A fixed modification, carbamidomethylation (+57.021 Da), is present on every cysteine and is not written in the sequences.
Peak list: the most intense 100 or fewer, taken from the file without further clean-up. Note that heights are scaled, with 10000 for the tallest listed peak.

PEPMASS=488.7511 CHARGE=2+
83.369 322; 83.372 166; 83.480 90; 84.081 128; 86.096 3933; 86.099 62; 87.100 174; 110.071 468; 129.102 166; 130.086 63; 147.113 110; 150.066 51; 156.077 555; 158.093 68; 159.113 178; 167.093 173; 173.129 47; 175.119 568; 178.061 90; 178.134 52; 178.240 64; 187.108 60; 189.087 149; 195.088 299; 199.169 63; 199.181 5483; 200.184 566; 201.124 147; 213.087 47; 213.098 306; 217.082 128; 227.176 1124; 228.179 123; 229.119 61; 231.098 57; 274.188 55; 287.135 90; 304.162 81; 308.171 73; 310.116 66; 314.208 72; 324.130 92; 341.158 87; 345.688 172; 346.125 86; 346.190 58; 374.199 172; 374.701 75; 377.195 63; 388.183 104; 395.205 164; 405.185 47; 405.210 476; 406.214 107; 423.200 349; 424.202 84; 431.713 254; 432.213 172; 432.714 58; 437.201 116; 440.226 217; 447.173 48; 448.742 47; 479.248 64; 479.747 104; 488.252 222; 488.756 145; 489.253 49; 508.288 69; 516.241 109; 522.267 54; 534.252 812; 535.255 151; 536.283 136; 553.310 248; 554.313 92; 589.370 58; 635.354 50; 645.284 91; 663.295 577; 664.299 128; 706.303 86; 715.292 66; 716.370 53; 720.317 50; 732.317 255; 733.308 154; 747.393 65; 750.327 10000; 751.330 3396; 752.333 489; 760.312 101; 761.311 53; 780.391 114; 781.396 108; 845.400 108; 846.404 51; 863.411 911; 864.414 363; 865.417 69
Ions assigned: 750.327 (y6), 199.181 (a2), 86.096 (imm(L/I)), 751.330 (y6 13C), 227.176 (b2), 863.411 (y7), 534.252 (y4), 663.295 (y5), 175.119 (y1), 200.184 (a2 13C), 752.333 (y6 13C2), 405.210 (y3), 864.414 (y7 13C), 423.200 (y7-H2O²⁺), 732.317 (y6-H2O), 87.100 (imm(L/I) 13C), 535.255 (y4 13C), 189.087 (int SE-CO), 201.124 (int IS), 664.299 (y5 13C), 217.082 (int SE), 228.179 (b2 13C), 516.241 (y4-H2O), 845.400 (y7-H2O), 406.214 (y3 13C), 479.747 (prec-H2O²⁺), 388.183 (y3-NH3), 645.284 (y5-H2O), 287.135 (y2-NH3), 346.125 (int SEE), 304.162 (y2), 314.208 (b3), 865.417 (y7 13C2), 158.093 (y1-NH3), 231.098 (int ET), 846.404 (y7-H2O 13C), 447.173 (int SEET), 173.129 (int IS-CO), 213.087 (int ET-H2O)
Candidates, best first:
1. LISEETER - 99%
Mods: none
Calculated monoisotopic mass: 975.4873 Da
Mass error: +0.4 ppm
Intensity explained: 81%
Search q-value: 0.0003

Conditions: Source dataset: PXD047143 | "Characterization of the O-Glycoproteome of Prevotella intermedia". The biological material was derived from Prevotella intermedia ATCC 25611 = DSM 20706. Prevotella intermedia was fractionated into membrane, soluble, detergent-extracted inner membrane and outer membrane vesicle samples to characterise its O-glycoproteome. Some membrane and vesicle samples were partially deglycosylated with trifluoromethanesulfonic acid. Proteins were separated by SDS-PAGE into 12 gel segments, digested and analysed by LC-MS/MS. Sample conditions: strain: ATCC 25611. Digestion enzyme: trypsin. The instrument in this experiment was Orbitrap Fusion Lumos; ions were fragmented by HCD.